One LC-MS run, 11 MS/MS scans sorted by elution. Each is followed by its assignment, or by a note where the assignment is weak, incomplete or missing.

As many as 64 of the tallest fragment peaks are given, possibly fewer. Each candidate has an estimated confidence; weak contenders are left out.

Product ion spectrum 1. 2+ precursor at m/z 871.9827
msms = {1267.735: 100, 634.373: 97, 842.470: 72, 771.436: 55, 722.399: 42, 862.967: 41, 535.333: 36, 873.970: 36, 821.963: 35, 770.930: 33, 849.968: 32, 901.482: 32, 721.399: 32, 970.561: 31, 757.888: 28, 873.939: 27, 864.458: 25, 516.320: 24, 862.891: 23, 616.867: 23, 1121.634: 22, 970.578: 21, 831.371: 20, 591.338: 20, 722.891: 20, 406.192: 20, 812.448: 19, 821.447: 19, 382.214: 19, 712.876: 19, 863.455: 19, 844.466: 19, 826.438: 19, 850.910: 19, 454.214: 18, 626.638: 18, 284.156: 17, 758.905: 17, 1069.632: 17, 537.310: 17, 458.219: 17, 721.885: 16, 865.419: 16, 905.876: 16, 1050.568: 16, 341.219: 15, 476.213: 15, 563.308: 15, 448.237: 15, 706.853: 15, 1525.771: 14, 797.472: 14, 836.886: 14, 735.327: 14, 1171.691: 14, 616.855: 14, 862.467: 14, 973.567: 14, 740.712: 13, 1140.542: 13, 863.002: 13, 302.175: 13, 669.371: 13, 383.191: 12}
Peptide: TTVC(pam)PTVKPQTQGLAK, probability 0.99
Error: +6.4 ppm; Share of listed intensity explained: 43%; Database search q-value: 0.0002; Protein's organism: Homo sapiens
Labelled peaks:
b3-H2O 284.156
b3 302.175
b4 476.213
y5 516.320
y12 2+ 634.373
b13 2+ 706.853
y13-NH3 2+ 712.876
y13 2+ 721.399
y14 2+ 770.930
y14 2+ 13C 771.436
y15-H2O 2+ 812.448
y15 2+ 821.447
y8 842.470
precursor-H2O 2+ 862.967
precursor-NH3 2+ 863.455
b8 901.482
y9 970.561
y10 1069.632
y12 1267.735

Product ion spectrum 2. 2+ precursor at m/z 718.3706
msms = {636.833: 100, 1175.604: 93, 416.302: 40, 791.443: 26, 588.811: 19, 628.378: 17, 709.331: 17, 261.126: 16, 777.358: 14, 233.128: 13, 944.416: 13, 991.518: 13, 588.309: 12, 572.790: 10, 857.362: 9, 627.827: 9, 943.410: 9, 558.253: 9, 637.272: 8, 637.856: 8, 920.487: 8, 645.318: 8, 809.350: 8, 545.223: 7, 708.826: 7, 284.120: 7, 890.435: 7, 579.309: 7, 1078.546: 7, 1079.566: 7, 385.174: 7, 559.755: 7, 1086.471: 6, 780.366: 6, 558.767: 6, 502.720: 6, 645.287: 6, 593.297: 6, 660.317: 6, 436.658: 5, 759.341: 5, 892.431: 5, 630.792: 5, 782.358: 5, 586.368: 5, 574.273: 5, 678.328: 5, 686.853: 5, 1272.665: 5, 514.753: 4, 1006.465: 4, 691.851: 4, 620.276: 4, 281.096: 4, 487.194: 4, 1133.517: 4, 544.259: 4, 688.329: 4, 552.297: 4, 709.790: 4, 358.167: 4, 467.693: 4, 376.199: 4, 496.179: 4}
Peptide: YPPSAEYPDLRK, probability 0.99
Error: +8.6 ppm; Share of listed intensity explained: 56%; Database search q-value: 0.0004; Protein's organism: Homo sapiens
Labelled peaks:
a2 233.128
b2 261.126
internal-PSAE 385.174
y3 416.302
y10-H2O 2+ 579.309
y10 2+ 588.309
y11-H2O 2+ 627.827
y5 628.378
y11 2+ 636.833
b6 645.287
b11 2+ 645.318
y6 791.443
y7 920.487
y8 991.518
y9 1078.546
b10 1133.517
y10 1175.604
y11 1272.665

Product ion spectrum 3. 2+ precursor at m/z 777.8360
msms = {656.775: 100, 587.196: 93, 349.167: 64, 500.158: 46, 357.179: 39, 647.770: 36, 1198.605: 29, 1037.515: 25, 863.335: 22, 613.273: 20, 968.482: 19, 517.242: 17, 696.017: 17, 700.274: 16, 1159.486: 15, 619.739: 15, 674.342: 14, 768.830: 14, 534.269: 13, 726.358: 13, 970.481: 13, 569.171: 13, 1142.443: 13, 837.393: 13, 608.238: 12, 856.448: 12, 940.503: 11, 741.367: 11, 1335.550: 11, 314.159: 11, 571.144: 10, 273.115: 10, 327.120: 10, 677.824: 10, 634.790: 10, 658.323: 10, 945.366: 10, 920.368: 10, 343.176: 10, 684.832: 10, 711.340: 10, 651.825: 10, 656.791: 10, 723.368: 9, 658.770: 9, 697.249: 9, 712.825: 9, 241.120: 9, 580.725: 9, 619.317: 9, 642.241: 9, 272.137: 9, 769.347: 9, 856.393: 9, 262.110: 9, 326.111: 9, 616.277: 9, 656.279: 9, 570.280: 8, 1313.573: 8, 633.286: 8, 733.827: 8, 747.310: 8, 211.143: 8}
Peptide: ELPGHTGYLSC(triox)C(pam)R, probability 0.90
Error: -1.8 ppm; Share of listed intensity explained: 49%; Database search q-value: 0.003
Labelled peaks:
internal-LP 211.143
y2 349.167
y3 500.158
b5 534.269
y4-H2O 569.171
y4 587.196
y10 2+ 608.238
internal-PGHTGY 613.273
y11-H2O 2+ 647.770
y11 2+ 656.775
y5 700.274
precursor-H2O 2+ 768.830
b8-H2O 837.393
y6 863.335
y7 920.368
b9 968.482
b10-H2O 1037.515

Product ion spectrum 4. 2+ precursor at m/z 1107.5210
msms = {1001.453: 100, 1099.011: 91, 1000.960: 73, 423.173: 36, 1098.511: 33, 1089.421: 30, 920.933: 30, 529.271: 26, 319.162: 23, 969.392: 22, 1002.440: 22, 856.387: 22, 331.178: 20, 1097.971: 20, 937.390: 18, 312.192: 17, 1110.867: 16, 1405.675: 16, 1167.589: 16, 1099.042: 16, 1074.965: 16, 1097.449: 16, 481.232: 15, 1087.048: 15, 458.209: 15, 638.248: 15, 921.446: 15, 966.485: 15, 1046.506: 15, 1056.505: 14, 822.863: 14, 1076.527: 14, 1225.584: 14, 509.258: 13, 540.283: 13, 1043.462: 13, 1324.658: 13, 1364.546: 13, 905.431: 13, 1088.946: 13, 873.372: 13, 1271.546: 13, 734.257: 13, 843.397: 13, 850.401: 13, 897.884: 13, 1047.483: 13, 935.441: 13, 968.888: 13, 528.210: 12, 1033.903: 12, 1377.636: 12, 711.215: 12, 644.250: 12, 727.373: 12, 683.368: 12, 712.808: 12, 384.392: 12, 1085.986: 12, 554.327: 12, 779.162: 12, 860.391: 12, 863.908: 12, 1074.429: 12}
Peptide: unassigned

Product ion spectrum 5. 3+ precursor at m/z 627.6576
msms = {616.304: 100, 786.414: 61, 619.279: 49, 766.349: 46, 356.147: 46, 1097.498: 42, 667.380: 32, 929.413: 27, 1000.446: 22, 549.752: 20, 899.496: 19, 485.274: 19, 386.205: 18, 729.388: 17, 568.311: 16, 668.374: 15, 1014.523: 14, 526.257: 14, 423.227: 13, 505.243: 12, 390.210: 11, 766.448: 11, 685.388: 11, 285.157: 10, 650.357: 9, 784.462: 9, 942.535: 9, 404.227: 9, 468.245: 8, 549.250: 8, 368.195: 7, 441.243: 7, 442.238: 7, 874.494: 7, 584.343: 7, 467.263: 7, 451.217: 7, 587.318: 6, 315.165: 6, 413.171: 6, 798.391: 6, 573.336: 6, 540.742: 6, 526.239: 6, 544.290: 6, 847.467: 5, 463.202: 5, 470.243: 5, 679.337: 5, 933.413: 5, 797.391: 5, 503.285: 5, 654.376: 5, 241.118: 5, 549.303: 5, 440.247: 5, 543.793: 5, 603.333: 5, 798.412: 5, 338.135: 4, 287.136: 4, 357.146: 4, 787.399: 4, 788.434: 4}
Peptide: VTNAVVTVPAYFNDSQR, probability 0.99
Error: +4.3 ppm; Share of listed intensity explained: 44%; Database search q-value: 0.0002; Protein's organism: Homo sapiens
Labelled peaks:
internal-NAV 285.157
internal-TNA 287.136
b3 315.165
b4-H2O 368.195
b4 386.205
y3 390.210
b5-H2O 467.263
b5-NH3 468.245
b5 485.274
y4 505.243
y9-NH3 2+ 540.742
y9 2+ 549.250
b6 584.343
y5 619.279
b7-H2O 667.380
b7-NH3 668.374
b7 685.388
y6 766.349
b8-H2O 766.448
b8 784.462
y7 929.413
y8 1000.446
y9 1097.498

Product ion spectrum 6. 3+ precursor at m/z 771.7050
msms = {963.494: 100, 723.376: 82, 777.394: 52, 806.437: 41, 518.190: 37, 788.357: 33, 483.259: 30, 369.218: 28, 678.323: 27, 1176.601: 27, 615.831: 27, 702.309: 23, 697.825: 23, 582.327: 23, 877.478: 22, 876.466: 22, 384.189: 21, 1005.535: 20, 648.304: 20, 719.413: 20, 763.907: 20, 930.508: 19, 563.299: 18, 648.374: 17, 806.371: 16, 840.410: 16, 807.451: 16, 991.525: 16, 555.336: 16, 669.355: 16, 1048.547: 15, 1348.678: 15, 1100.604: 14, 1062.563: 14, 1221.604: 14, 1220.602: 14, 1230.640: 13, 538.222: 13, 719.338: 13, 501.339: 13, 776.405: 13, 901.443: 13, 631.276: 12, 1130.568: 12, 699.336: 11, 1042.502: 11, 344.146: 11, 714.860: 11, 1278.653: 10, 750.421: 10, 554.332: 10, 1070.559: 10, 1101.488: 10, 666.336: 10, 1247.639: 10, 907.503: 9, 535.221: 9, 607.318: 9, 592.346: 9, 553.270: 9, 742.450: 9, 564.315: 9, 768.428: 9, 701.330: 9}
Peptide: QGEYGLASIC(pam)N(deam)GGGGASAM(ox)LIQK, probability 0.90
Error: +6.7 ppm; Share of listed intensity explained: 32%; Protein's organism: Homo sapiens
Labelled peaks:
y4 501.339
b5-NH3 518.190
b5 535.221
b6-NH3 631.276
b6 648.304
y5 648.374
y14 2+ 697.825
b7-H2O 701.330
b7-NH3 702.309
b7 719.338
y6 719.413
y7-CH4SO 742.450
b8-H2O 788.357
b8 806.371
y7 806.437
y8 877.478
b9-H2O 901.443
y10 991.525
y11 1048.547
y13 1220.602
y13 13C 1221.604

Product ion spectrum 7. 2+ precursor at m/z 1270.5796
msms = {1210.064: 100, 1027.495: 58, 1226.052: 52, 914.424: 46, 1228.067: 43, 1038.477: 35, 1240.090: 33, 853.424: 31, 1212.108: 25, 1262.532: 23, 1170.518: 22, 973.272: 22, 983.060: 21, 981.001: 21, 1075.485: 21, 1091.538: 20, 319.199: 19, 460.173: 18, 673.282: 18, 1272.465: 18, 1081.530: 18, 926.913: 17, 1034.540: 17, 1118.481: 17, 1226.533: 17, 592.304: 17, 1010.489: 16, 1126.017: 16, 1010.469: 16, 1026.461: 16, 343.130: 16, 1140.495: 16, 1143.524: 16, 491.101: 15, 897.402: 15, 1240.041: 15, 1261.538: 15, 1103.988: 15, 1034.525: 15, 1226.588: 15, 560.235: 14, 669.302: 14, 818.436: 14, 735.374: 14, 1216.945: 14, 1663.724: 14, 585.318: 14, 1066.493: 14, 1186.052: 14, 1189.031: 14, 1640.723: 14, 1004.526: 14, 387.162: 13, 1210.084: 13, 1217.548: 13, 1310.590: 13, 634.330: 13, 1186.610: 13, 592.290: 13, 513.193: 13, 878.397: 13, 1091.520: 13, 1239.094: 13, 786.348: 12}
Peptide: no confident match

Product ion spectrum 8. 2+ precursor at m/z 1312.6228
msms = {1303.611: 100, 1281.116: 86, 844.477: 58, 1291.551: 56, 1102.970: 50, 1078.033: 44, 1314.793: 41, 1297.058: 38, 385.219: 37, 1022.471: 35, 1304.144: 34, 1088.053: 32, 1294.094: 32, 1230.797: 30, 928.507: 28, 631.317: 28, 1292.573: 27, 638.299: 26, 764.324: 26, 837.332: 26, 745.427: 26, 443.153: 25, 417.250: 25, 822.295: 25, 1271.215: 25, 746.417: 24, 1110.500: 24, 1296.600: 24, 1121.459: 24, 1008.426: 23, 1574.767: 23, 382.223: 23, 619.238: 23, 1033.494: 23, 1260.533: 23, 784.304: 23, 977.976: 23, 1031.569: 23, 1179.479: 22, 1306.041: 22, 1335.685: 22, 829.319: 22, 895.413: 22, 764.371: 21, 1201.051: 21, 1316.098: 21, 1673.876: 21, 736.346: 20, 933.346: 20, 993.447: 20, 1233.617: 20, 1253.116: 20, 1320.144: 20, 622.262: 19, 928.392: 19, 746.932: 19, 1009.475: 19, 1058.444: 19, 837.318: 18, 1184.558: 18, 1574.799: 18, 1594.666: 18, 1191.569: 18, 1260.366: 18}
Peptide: LNEDM(ox)AC(pam)SVAGITSDAN(deam)VLTNELR, probability 0.55
Labelled peaks:
y3 417.250
b5 619.238
y6 745.427
y7 844.477
b8-H2O 933.346
b10 1121.459
b12 1291.551
precursor-H2O 2+ 1303.611
y15 1574.799
b15 1594.666
y16 1673.876

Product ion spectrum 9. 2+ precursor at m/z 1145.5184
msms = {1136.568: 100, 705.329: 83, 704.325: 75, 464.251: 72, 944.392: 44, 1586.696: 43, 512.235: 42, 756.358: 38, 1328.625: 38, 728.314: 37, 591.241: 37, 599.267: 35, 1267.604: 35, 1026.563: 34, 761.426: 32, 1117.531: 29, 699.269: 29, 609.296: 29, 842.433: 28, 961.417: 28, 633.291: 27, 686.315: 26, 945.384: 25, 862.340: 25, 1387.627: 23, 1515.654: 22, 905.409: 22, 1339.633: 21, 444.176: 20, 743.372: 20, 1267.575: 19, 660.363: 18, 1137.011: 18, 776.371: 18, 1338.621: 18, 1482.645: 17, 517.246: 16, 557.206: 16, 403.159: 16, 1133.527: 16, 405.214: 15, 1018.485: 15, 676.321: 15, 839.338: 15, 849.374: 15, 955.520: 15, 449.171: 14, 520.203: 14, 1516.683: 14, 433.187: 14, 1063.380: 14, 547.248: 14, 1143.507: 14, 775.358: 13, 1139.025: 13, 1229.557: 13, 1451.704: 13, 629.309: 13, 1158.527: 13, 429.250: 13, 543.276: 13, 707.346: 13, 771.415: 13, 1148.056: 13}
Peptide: AAFDDAIAELDTLSEESYKDS, probability 0.90
Error: +2.2 ppm; Share of listed intensity explained: 29%; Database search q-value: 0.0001; Protein's organism: Homo sapiens
Labelled peaks:
y4 512.235
b5 520.203
b6 591.241
y5 599.267
b7-H2O 686.315
b7 704.325
y6 728.314
b8 775.358
y7-H2O 839.338
y8 944.392
precursor-NH3 2+ 1137.011
y10 1158.527
b13-H2O 1328.625
y13 1515.654
y14 1586.696

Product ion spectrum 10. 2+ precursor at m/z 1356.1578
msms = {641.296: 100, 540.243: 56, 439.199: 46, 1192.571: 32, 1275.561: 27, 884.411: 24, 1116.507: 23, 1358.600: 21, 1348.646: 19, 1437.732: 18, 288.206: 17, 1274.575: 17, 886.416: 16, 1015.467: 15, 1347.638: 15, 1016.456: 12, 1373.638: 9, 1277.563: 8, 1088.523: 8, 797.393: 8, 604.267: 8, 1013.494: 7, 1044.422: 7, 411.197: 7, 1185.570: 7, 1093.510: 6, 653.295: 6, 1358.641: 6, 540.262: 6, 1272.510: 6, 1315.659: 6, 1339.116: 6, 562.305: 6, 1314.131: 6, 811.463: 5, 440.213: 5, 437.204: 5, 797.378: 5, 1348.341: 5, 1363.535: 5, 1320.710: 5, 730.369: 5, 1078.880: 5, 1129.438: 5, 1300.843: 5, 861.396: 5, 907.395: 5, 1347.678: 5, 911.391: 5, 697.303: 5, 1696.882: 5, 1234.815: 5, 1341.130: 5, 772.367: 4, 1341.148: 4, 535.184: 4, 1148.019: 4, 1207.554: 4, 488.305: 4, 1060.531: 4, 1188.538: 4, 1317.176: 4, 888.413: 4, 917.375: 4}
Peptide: LP(ox)TPTYGDLNHLVSATMSGVTTC(triox)LR, probability 0.35; else LPTP(ox)TYGDLNHLVSATMSGVTTC(triox)LR, probability 0.05
Labelled peaks for the first candidate:
y2 288.206
y3 439.199
y4 540.243
y5 641.296
y7 797.378
b8 861.396
y8 884.411
y9 1015.467
a10 1060.531
b10 1088.523
y20 2+ 1093.510
y10 1116.507
y22 2+ 1192.571
b11-H2O 1207.554
y12 1274.575
precursor-NH3 2+ 1347.638
y13 1373.638
b13 1437.732
b16 1696.882

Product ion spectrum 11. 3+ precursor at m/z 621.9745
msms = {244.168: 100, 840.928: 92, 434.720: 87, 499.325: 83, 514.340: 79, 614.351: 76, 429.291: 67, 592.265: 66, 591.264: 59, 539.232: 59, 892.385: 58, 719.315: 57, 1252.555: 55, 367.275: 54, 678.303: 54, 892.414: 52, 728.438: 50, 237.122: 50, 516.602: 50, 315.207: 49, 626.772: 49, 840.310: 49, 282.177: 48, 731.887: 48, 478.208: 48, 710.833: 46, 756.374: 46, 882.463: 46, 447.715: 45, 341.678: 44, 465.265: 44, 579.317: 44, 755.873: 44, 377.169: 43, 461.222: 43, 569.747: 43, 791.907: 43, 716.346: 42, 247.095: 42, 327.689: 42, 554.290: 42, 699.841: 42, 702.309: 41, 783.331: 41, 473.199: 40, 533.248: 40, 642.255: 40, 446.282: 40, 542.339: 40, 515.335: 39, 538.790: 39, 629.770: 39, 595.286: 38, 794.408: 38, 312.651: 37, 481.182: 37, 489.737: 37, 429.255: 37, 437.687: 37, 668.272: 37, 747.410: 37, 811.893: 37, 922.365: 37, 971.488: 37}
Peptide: NAPAIIFIDELDAIAPK plus an iron(III) ion in place of three protons (+52.911 Da), site not determined, probability 0.40
Labelled peaks:
y2 244.168
y3 315.207
y5 499.325
y6 614.351
y13 2+ 755.873
y13 2+ 13C 756.374

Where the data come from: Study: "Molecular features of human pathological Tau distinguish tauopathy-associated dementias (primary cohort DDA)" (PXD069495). Sample origin: Homo sapiens. Sample details: material: cerebral cortex; clinical group: Alzheimer disease; extract: sarkosyl-insoluble fraction. Enzyme: trypsin. Instrument used: timsTOF Pro.